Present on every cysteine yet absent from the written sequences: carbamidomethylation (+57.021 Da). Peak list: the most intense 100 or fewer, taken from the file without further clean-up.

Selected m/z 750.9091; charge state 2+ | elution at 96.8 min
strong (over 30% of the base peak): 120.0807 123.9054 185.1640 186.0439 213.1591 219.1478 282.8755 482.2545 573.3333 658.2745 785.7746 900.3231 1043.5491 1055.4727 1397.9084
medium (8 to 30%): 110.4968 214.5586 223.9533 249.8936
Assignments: 573.33: y6; 1043.55: y10; 213.16: b2 +VL; 185.16: a2
ID: VLASSPIMEALGNAK
ID confidence: toss-up
Measured neutral mass: 1499.804 Da

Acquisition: Source organism: Sparus aurata. Recorded for this sample: material: skin mucus; treatment: hypoxia. Digestion of the proteins employed trypsin. Recorded on Q Exactive.